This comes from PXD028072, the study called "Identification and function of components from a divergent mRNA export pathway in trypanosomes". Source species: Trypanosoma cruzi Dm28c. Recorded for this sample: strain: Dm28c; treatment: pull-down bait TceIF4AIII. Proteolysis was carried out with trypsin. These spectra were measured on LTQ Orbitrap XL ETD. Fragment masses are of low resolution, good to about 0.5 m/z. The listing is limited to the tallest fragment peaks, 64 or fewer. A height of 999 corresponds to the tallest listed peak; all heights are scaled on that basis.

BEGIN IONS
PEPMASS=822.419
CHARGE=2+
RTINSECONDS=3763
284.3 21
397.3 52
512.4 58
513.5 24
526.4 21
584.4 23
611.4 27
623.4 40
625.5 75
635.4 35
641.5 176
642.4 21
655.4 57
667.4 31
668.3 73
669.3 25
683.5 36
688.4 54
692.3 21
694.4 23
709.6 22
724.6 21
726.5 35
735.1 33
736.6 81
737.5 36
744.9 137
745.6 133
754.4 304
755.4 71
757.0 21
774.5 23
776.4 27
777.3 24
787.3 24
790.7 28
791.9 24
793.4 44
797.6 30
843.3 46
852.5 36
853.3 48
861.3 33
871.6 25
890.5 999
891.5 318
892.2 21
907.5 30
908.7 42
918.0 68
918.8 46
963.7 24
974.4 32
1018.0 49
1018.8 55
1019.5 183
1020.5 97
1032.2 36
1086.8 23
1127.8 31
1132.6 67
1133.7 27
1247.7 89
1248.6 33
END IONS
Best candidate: AVLIDLEPGTMDS[Formyl]VR (possible, 50%); alternatively AVLIDLEPGT[Formyl]MDSVR (unlikely, 30%); alternatively none of these (unlikely, 20%)
Localization is not certain.
Precursor neutral mass: 1642.823 Da
Labelled peaks for the leading candidate:
- y8, 890.5
- y8 13C, 891.5
- b7, 754.4
- y9, 1019.5
- y9 13C, 1020.5
- y11, 1247.7
- b7-18 or y6, 736.6
- b6, 625.5
- b7 13C, 755.4
- y10, 1132.6
- b5, 512.4
- y7, 793.4
- b9, 908.7
- y5, 635.4
- a7, 726.5
- y11 13C, 1248.6
- y7-17, 776.4
- y10 13C, 1133.7
- b5 13C, 513.5
- b3, 284.3